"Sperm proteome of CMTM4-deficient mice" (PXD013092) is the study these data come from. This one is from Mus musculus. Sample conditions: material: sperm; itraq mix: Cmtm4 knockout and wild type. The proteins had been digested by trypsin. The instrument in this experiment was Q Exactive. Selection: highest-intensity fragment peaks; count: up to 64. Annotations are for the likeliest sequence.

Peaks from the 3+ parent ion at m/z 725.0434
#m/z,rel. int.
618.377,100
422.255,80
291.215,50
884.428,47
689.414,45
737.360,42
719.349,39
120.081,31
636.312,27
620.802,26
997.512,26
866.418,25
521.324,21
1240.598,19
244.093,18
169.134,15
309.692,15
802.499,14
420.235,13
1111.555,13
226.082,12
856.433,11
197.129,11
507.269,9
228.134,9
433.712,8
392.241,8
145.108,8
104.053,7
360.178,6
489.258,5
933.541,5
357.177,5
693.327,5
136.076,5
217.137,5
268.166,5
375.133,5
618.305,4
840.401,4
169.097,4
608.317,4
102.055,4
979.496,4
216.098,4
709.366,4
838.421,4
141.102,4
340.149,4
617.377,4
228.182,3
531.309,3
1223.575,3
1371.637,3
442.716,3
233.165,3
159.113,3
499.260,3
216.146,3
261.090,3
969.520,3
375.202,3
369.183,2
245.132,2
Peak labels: 291.22 (y1 +K[+144.1021]); 422.26 (y2 +M); 521.32 (y3 +V); 618.38 (y4 +P); 309.69 (y4++); 689.41 (y5 +A); 802.50 (y6 +I); 933.54 (y7 +M); 979.50 (y16++); 216.15 (b1 +[+144.1021]-A); 420.24 (b3 +GF); 507.27 (b4 +S); 636.31 (b5 +E); 737.36 (b6 +T); 884.43 (b7 +F); 997.51 (b8 +L); 1111.56 (b9 +N); 1240.60 (b10 +E); 1371.64 (b11 +M); 489.26 (b4-H2O); 618.31 (b5-H2O); 719.35 (b6-H2O); 866.42 (b7-H2O); 1223.58 (b10-NH3); 392.24 (a3); 608.32 (a5); 709.37 (a6); 856.43 (a7); 969.52 (a8); 141.10 (AP-CO internal); 169.10 (AP internal); 169.13 (PV-CO internal); 197.13 (PV internal); 216.10 (NE-CO internal); 217.14 (MI-CO internal); 226.08 (NE-H2O internal); 228.13 (LN internal); 244.09 (NE internal); 245.13 (MI internal); 261.09 (EM internal); 268.17 (APV internal); 357.18 (LNE internal); 375.13 (NEM internal); 375.20 (FLN internal); 102.06 (imm. E); 104.05 (imm. M); 120.08 (imm. F); 145.11 (tag ion)
Proposed peptide: [+144.1021]-AGFSETFLNEMIAPVMK[+144.1021], 0.99
Chemical formula: C93[13C]6H157N21[15N]2O27S2
Mass error: -5.5 ppm
Explained intensity: 90%
Bonds covered: 15 of 16
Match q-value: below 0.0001
Species: Mus musculus
Measured neutral mass: 2172.108 Da